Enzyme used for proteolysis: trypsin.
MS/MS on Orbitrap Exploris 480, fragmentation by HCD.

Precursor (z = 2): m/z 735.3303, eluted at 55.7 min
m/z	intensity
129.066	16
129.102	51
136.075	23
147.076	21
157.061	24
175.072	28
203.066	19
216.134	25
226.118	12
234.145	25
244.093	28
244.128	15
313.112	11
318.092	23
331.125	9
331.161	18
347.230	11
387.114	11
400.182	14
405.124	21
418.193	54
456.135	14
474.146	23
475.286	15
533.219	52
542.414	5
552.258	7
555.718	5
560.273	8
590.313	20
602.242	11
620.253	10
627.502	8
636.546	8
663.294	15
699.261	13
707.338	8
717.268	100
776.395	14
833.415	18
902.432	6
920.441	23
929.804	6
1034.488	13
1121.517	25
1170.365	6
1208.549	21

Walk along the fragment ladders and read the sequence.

The precursor is at m/z 735.3303, its charge is 2+, and its neutral mass is 1468.646 Da.

We read the y series from the C-terminus, starting from water plus a proton (19.018):
y2 234.145: +215.127 = tentatively K + S, order unknown
y3 347.230: +113.085 = L/I
y4 475.286: +128.056 = Q
y5 590.313: +115.027 = D
y6 776.395: +186.082 = W
y7 833.415: +57.020 = G
y8 920.441: +87.026 = S
y9 1034.488: +114.047 = N
y10 1121.517: +87.029 = S
y11 1208.549: +87.032 = S
Gap between the last y ion and the whole peptide (MH+): 261.10 = tentatively F + N, order unknown

Reading, N- to C-terminus: [gap 261.10]SSNSGWDQL[gap 215.127] (unresolved stretches are given as masses). I and L are not distinguished.

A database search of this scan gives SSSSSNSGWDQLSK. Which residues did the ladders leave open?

261.10 Da is SSS, whose residues add up to 261.096.
215.127 Da is SK, whose residues add up to 215.127.
Peptide mass: 1468.643 Da (calculated).

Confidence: very strong, 99%
Peak annotations:
y1-H2O	129.102
a2	147.076
b2-H2O	157.061
b2	175.072
y2-H2O	216.134
y2	234.145
b3-H2O	244.093
b4-H2O	331.125
y3	347.230
y4	475.286
y10-H2O++	552.258
y5	590.313
y6	776.395
y7	833.415
y8-H2O	902.432
y8	920.441
y9	1034.488
y10	1121.517
y11	1208.549